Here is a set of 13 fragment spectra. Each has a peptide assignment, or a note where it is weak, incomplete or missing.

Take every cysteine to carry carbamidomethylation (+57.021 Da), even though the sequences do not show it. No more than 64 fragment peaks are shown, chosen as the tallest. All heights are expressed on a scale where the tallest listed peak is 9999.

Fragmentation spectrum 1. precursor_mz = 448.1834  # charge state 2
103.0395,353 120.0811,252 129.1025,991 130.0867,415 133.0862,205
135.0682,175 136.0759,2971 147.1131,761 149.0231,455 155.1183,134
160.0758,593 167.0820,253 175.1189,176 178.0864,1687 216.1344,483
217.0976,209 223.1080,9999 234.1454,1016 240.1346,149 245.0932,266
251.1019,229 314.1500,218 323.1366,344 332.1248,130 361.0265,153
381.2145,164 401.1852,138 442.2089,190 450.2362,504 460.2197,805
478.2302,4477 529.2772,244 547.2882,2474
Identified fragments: 147.1131 = y1+ +K | 234.1454 = y2+ +S | 381.2145 = y3+ +F | 323.1366 = y5++ +PS(ph) | 251.1019 = b2+ +SY | 129.1025 = y1-H2O+ | 130.0867 = y1-NH3+ | 216.1344 = y2-H2O+ | 450.2362 = y4-H3PO4+ | 547.2882 = y5-H3PO4+ | 223.1080 = a2+ | 120.0811 = imm. F | 136.0759 = imm. Y
Matches:
1) SYPS(ph)FSK (good)
Calculated monoisotopic mass: 894.3525 Da | Error: -0.2 ppm | Explained intensity: 65% | Bonds covered: 4 of 6 | Residues whose order the peaks leave open: S1-Y2, P3-S4

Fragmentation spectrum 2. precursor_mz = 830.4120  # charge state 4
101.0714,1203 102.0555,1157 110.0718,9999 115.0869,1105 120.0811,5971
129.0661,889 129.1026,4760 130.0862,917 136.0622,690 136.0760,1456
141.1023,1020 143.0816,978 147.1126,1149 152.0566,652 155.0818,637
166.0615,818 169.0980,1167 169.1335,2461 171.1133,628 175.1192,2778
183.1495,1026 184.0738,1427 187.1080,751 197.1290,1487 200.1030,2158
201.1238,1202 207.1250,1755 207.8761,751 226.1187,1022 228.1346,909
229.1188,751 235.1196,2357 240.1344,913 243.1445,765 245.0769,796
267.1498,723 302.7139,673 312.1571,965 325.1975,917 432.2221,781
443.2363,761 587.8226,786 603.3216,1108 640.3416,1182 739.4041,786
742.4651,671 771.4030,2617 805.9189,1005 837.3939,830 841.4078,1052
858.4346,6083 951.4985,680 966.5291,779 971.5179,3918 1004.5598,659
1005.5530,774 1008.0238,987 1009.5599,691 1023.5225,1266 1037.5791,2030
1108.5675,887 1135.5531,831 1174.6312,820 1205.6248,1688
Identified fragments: none made
Matches: unassigned

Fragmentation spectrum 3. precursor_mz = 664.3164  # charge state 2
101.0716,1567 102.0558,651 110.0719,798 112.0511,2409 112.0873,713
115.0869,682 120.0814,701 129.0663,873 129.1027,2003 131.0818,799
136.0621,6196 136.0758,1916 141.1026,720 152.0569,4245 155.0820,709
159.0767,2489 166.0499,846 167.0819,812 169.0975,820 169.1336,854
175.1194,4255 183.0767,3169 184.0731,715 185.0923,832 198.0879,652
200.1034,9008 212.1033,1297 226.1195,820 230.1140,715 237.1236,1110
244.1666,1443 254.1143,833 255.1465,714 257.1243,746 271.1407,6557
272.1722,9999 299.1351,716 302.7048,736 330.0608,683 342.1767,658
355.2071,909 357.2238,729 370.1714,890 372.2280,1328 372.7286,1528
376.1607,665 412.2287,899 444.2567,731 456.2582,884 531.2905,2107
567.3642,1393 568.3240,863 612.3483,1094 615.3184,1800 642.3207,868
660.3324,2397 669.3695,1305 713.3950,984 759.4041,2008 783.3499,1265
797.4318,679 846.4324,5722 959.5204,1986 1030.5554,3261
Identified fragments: 175.1194 = y1+ +R | 200.1034 = b2+ +AQ | 271.1407 = b3+ +A | 357.2238 = y3-H3PO4+ | 444.2567 = y4-H3PO4+ | 531.2905 = y5-H3PO4+ | 660.3324 = y6-H3PO4+ | 759.4041 = y7-H3PO4+ | 846.4324 = y8-H3PO4+ | 959.5204 = y9-H3PO4+ | 1030.5554 = y10-H3PO4+ | 183.0767 = b2-NH3+ | 254.1143 = b3-NH3+ | 615.3184 = precursor-H3PO4++ | 101.0716 = imm. Q | 102.0558 = imm. E | 112.0873 = imm. R-NH3
Matches:
1) AQALSVESSIS(ph)R (fair)
2) AQALSVESS(ph)ISR (speculative)
3) AQALSVES(ph)SISR (speculative)
The site of the modification is ambiguous.

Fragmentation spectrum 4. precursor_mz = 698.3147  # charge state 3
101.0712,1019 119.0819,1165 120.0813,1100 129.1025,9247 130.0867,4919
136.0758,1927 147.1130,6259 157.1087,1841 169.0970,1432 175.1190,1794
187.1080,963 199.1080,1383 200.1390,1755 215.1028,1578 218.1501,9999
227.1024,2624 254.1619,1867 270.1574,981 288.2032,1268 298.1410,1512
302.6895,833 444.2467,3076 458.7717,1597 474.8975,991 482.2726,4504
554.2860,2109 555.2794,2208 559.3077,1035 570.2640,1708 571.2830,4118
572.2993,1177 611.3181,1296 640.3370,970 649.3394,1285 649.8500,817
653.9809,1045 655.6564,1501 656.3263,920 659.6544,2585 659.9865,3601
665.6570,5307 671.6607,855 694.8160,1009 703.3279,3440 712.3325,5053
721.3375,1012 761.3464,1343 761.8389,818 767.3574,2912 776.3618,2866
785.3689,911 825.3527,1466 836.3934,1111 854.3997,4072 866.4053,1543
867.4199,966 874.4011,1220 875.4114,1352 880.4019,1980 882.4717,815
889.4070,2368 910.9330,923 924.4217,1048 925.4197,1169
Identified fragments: 147.1130 = y1+ +K | 218.1501 = y2+ +A | 444.2467 = y4+ +PE | 572.2993 = y5+ +Q | 571.2830 = y10++ | 254.1619 = b2+ +RP | 482.2726 = b4+ +LD | 611.3181 = b5+ +E | 785.3689 = b7+ +SS | 825.3527 = b14++ | 129.1025 = y1-H2O+ | 130.0867 = y1-NH3+ | 200.1390 = y2-H2O+ | 554.2860 = y5-H2O+ | 555.2794 = y5-NH3+ | 175.1190 = b3-H2O++ | 854.3997 = b8-H3PO4+ | 712.3325 = b13-H3PO4++ | 776.3618 = b14-H3PO4++ | 889.4070 = b16-H3PO4++ | 665.6570 = precursor-H3PO4+++ | 199.1080 = internal PE-CO | 227.1024 = internal PE | 298.1410 = internal PEA | 570.2640 = internal PSRND | 101.0712 = imm. Q
Matches:
1) RPLDESSS(ph)PSRNDQPEAK (good)
2) RPLDESS(ph)SPSRNDQPEAK (speculative)
3) RPLDES(ph)SSPSRNDQPEAK (speculative)
The site of the modification is ambiguous.
Calculated monoisotopic mass: 2091.9222 Da | Error: +0.0 ppm | Explained intensity: 62% | Bonds covered: 9 of 17 | Residues whose order the peaks leave open: R1-P2, L3-D4, P9-D13, P15-E16

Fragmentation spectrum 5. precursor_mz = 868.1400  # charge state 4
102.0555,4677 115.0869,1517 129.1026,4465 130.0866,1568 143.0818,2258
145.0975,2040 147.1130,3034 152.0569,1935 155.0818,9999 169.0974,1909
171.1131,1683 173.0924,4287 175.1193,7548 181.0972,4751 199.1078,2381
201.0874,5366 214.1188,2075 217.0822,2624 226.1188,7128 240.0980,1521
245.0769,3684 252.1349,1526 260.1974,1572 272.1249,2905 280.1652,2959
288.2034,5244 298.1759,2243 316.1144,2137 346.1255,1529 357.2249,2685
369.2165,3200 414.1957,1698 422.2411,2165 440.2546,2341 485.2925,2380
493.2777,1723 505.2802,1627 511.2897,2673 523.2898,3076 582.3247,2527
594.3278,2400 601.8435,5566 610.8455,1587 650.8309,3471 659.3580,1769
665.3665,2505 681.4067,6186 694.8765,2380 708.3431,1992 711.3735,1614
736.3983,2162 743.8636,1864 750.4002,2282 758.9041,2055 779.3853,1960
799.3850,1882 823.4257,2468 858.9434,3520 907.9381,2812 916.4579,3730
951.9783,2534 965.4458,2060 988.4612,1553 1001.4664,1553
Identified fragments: none made
Matches: unidentified

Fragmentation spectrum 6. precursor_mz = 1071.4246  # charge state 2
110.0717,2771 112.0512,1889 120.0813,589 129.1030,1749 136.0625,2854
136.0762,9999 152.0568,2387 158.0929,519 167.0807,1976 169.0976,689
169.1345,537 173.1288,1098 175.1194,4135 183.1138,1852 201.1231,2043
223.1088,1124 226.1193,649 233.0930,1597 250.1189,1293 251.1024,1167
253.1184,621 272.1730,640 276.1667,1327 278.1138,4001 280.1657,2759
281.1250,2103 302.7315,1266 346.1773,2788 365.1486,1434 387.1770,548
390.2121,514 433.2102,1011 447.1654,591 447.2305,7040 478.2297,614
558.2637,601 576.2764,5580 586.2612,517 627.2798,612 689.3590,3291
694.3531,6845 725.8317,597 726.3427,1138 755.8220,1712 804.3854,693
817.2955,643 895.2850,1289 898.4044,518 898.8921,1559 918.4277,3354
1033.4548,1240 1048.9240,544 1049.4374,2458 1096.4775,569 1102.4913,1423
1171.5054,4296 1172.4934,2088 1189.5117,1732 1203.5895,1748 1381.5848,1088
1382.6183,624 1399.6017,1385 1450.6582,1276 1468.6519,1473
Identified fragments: 175.1194 = y1+ +R | 276.1667 = y2+ +T | 390.2121 = y3+ +N | 447.2305 = y4+ +G | 576.2764 = y5+ +E | 689.3590 = y6+ +I | 804.3854 = y7+ +D | 918.4277 = y8+ +N | 1033.4548 = y9+ +D | 201.1231 = b2+ +LS | 478.2297 = b4+ +YN | 158.0929 = y1-NH3+ | 1189.5117 = y11-H3PO4+ | 183.1138 = b2-H2O+ | 346.1773 = b3-H2O+ | 173.1288 = a2+ | 223.1088 = internal SY-CO | 233.0930 = internal SY-H2O | 250.1189 = internal YN-CO | 251.1024 = internal SY | 278.1138 = internal YN | 365.1486 = internal SYN | 136.0762 = imm. Y
Matches:
1) LSYNPS(ph)LSS(ph)DNDIEGNTR (good)
2) LSYNPS(ph)LS(ph)SDNDIEGNTR (speculative)
The site of the modification is ambiguous.
Calculated monoisotopic mass: 2140.8351 Da | Error: -0.2 ppm | Explained intensity: 49% | Bonds covered: 11 of 17 | Residues whose order the peaks leave open: L1-S2, Y3-N4, P5-S9

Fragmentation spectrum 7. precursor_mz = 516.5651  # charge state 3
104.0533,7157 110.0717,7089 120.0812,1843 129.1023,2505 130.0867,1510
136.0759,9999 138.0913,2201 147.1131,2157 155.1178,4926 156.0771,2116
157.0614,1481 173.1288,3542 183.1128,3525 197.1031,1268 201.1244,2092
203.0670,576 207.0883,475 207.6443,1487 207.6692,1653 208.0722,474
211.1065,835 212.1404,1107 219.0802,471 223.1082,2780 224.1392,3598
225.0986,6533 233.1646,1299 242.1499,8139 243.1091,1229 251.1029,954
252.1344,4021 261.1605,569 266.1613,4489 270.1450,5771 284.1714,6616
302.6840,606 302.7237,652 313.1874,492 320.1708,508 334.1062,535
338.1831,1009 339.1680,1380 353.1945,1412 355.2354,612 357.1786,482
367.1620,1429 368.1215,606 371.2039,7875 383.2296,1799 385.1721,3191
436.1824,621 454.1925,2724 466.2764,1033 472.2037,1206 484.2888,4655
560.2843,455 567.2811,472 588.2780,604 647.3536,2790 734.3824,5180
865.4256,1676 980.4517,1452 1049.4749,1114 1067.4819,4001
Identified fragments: 147.1131 = y1+ +K | 284.1714 = y2+ +H | 371.2039 = y3+ +S | 484.2888 = y4+ +L | 647.3536 = y5+ +Y | 734.3824 = y6+ +S | 865.4256 = y7+ +M | 980.4517 = y8+ +D | 1067.4819 = y9+ +S | 368.1215 = b3+ +IS(ph)S | 129.1023 = y1-H2O+ | 130.0867 = y1-NH3+ | 266.1613 = y2-H2O+ | 353.1945 = y3-H2O+ | 466.2764 = y4-H2O+ | 1049.4749 = y9-H2O+ | 183.1128 = b2-H3PO4+ | 270.1450 = b3-H3PO4+ | 383.2296 = b4-H3PO4+ | 173.1288 = internal SI-CO | 197.1031 = internal SH-CO | 201.1244 = internal SI | 203.0670 = internal SD | 207.0883 = internal SH-H2O | 219.0802 = internal MS | 223.1082 = internal SY-CO | 225.0986 = internal SH | 251.1029 = internal SY | 320.1708 = internal LSH-H2O | 334.1062 = internal SDM | 338.1831 = internal LSH | 104.0533 = imm. M | 110.0717 = imm. H | 136.0759 = imm. Y
Matches:
1) IS(ph)SISDMSYLSHK (tentative)
2) ISS(ph)ISDMSYLSHK (tentative)
The site of the modification is ambiguous.

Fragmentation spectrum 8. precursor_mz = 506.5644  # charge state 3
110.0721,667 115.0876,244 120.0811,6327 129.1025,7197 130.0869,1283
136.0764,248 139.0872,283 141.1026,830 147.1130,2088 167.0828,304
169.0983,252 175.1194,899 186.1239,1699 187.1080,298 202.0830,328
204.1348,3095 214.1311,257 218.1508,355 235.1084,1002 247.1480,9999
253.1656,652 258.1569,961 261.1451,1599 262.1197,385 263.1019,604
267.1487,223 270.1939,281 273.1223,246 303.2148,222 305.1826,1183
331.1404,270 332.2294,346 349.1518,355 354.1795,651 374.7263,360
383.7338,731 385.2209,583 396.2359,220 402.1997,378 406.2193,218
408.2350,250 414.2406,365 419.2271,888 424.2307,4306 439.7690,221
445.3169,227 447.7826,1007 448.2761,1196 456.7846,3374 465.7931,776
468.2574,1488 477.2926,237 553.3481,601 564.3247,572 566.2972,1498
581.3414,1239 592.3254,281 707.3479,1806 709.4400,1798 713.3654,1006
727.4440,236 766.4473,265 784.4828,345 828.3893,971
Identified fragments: 147.1130 = y1+ +K | 218.1508 = y2+ +A | 305.1826 = y3+ +S | 419.2271 = y4+ +N | 566.2972 = y5+ +F | 713.3654 = y6+ +F | 828.3893 = y7+ +D | 258.1569 = b2+ +RT | 129.1025 = y1-H2O+ | 130.0869 = y1-NH3+ | 402.1997 = y4-NH3+ | 424.2307 = b4-H3PO4+ | 261.1451 = b5-H3PO4++ | 592.3254 = b6-H3PO4+ | 707.3479 = b7-H3PO4+ | 354.1795 = b7-H3PO4++ | 273.1223 = internal NSA | 331.1404 = internal FNS-H2O | 349.1518 = internal FNS | 120.0811 = imm. F
Matches:
1) RTPS(ph)PADFFNSAK (firm)
Calculated monoisotopic mass: 1516.6712 Da | Error: +0.1 ppm | Explained intensity: 46% | Bonds covered: 8 of 12 | Residues whose order the peaks leave open: R1-T2, P3-A6

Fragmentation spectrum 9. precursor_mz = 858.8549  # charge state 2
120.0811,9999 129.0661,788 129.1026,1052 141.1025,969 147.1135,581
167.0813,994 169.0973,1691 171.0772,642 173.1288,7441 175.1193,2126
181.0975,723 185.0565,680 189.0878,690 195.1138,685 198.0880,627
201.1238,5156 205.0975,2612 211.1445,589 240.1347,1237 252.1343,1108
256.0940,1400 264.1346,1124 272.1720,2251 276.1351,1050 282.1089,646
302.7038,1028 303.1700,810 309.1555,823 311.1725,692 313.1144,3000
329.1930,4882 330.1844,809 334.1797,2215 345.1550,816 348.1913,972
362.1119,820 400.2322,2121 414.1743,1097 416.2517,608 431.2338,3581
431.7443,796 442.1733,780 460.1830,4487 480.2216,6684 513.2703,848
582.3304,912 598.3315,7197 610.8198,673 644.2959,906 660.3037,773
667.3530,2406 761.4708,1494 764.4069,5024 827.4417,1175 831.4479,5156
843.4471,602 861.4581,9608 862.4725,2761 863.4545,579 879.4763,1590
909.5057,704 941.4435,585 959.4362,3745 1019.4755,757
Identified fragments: 175.1193 = y1+ +R | 272.1720 = y2+ +P | 329.1930 = y3+ +G | 400.2322 = y4+ +A | 598.3315 = y6+ +PT | 959.4362 = y9+ +PPS(ph) | 480.2216 = y9++ | 201.1238 = b2+ +SL | 348.1913 = b3+ +F | 667.3530 = y7-H3PO4+ | 764.4069 = y8-H3PO4+ | 861.4581 = y9-H3PO4+ | 431.2338 = y9-H3PO4++ | 330.1844 = b3-H2O+ | 660.3037 = b7-H3PO4+ | 173.1288 = a2+ | 129.0661 = internal GA | 195.1138 = internal PP | 205.0975 = internal FG | 276.1351 = internal FGA | 362.1119 = internal PPS(ph) | 120.0811 = imm. F | 862.4725 = y9-H3PO4+ isotope
Matches:
1) SLFGAS(ph)DPPS(ph)PTAGPR (good)
Calculated monoisotopic mass: 1715.6957 Da | Error: -0.3 ppm | Explained intensity: 64% | Bonds covered: 8 of 15 | Residues whose order the peaks leave open: S1-L2, G4-D7, P8-S10, P11-T12

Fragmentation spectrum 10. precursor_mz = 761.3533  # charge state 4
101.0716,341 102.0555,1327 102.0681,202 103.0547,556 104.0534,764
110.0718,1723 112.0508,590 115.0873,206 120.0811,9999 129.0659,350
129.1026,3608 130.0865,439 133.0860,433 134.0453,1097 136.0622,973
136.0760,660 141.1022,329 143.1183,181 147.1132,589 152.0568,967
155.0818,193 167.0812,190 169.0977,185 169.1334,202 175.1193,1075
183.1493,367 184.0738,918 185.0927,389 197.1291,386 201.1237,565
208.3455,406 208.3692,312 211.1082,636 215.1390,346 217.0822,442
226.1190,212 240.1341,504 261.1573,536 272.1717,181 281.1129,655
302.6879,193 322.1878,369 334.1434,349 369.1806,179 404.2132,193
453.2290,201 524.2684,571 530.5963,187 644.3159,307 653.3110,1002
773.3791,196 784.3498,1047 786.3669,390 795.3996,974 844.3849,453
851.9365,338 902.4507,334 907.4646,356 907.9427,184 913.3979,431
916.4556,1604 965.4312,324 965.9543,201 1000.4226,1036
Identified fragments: none made
Matches: no reliable match

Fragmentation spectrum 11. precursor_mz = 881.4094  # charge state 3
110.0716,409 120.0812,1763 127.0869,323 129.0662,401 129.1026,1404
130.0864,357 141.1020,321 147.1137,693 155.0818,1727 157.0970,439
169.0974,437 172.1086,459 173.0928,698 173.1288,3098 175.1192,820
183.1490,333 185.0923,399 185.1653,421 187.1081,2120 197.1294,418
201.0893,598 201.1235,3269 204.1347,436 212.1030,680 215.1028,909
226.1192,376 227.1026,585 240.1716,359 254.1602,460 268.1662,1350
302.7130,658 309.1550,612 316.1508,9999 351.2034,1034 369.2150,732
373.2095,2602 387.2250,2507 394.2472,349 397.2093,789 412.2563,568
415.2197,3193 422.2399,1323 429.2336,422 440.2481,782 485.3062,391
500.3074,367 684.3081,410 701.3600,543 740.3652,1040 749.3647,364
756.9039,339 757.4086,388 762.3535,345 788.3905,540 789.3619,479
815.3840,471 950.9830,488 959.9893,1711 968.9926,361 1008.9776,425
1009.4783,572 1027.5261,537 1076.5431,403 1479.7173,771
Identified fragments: none made
Matches: no confident match

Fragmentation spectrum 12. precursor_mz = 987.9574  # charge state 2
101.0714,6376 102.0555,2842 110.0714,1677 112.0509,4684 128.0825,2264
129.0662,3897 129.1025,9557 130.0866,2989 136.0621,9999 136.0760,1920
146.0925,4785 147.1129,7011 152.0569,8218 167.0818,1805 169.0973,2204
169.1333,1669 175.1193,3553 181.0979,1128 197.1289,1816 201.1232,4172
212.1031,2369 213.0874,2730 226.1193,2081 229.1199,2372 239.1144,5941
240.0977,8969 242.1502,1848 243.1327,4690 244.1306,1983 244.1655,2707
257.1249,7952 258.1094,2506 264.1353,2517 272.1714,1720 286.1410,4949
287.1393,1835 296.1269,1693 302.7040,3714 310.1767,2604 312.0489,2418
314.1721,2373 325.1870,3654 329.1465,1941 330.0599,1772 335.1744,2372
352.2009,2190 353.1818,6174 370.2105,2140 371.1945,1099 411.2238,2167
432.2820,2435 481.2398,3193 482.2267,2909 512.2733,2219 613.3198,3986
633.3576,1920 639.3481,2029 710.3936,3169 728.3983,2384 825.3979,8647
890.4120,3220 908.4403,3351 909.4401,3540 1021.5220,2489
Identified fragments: 147.1129 = y1+ +K | 310.1767 = y2+ +Y | 411.2238 = y3+ +T | 512.2733 = y4+ +T | 613.3198 = y5+ +T | 825.3979 = y7+ +PD | 257.1249 = b2+ +QQ | 370.2105 = b3+ +L | 129.1025 = y1-H2O+ | 130.0866 = y1-NH3+ | 908.4403 = y8-H3PO4+ | 1021.5220 = y9-H3PO4+ | 239.1144 = b2-H2O+ | 240.0977 = b2-NH3+ | 352.2009 = b3-H2O+ | 353.1818 = b3-NH3+ | 481.2398 = b4-H2O+ | 482.2267 = b4-NH3+ | 101.0714 = a1+ | 258.1094 = internal EAG | 287.1393 = internal GQT | 314.1721 = internal LEA | 371.1945 = internal QLE | 102.0555 = imm. E | 136.0760 = imm. Y | 909.4401 = y8-H3PO4+ isotope
Matches:
1) QQLEAGQTLT(ph)PDTTTYK (good)
Calculated monoisotopic mass: 1973.8983 Da | Error: +1.0 ppm | Explained intensity: 48% | Bonds covered: 8 of 16 | Residues whose order the peaks leave open: E4-T10, P11-D12

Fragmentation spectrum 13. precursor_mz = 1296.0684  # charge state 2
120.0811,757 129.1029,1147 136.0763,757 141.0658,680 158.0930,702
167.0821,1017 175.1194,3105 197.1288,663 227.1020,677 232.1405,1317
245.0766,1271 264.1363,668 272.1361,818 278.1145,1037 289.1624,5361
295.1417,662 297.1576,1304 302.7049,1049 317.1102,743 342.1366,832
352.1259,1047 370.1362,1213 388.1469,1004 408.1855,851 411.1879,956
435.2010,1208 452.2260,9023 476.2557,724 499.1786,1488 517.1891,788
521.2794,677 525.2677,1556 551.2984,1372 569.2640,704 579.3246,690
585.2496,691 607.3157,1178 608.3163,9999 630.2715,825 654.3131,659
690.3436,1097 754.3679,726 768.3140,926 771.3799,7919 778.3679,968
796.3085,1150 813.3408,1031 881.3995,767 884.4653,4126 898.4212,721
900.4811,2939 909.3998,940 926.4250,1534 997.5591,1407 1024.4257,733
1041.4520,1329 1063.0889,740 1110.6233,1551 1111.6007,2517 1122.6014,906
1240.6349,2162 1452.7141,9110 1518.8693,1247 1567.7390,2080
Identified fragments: 175.1194 = y1+ +R | 232.1405 = y2+ +G | 289.1624 = y3+ +G | 452.2260 = y4+ +Y | 551.2984 = y5+ +V | 608.3163 = y6+ +G | 771.3799 = y7+ +Y | 884.4653 = y8+ +L | 1111.6007 = y10+ +NL | 1240.6349 = y11+ +E | 1452.7141 = y13+ +PD | 1567.7390 = y14+ +D | 388.1469 = b5+ | 517.1891 = b6+ +E | 630.2715 = b7+ +L | 272.1361 = y3-NH3+ | 435.2010 = y4-NH3+ | 370.1362 = b5-H2O+ | 499.1786 = b6-H2O+ | 813.3408 = b9-H3PO4+ | 926.4250 = b10-H3PO4+ | 1041.4520 = b11-H3PO4+ | 158.0930 = a3+ | 245.0766 = internal DE | 278.1145 = internal YGG | 317.1102 = internal GGSD | 569.2640 = internal PDENL | 136.0763 = imm. Y
Matches:
1) AGGSDELS(ph)NIDPDENLLYGVYGGR (firm)
Calculated monoisotopic mass: 2590.1225 Da | Error: -0.1 ppm | Explained intensity: 68% | Bonds covered: 15 of 23 | Residues whose order the peaks leave open: A1-D5, S8-I10, P12-D13, N15-L16

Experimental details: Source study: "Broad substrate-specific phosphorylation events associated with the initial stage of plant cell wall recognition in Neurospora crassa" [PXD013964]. Material from Neurospora crassa was analysed. Spectra from Q Exactive.